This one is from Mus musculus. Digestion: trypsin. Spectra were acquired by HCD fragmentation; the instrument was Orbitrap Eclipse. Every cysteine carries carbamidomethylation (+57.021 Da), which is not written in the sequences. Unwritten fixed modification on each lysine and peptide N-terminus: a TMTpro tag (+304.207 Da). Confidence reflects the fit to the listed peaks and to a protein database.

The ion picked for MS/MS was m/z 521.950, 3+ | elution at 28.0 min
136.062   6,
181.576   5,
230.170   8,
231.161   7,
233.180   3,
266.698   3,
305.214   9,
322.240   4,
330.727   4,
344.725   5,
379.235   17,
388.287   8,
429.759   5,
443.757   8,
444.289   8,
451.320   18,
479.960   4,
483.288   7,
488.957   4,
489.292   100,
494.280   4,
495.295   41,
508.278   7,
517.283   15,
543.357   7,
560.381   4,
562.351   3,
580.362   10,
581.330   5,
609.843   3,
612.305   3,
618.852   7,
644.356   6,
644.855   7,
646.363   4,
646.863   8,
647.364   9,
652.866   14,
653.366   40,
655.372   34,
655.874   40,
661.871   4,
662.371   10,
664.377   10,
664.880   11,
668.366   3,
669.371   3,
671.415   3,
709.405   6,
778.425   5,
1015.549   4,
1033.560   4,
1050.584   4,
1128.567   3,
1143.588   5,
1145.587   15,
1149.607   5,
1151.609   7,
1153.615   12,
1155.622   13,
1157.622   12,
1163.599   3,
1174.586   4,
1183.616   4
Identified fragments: 451.320 -> y1, 580.362 -> y2, 709.405 -> y3, 231.161 -> b1²⁺, 560.381 -> b2, 344.725 -> b3²⁺, 562.351 -> y2-H2O, 778.425 -> y4-H3PO4, 543.357 -> b2-NH3, 671.415 -> b3-NH3, 379.235 -> b4-H3PO4²⁺, 443.757 -> b5-H3PO4²⁺, 1015.549 -> b6-H3PO4, 508.278 -> b6-H3PO4²⁺, 489.292 -> parent-H3PO4³⁺, 305.214 -> whole tag
Top hit: RVQS[Phospho]EEK, 0.99
Modifications: phosphorylation on S4
Molecular formula: C51[13C]14H113N14[15N]4O23P
Calculated monoisotopic mass: 1562.8315 Da
Share of listed intensity explained: 33%
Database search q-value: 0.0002
Protein: Microtubule-associated serine/threonine-protein kinase 4 (Mast4, Q811L6)
Position in protein: 1441-1447
Organism: Mus musculus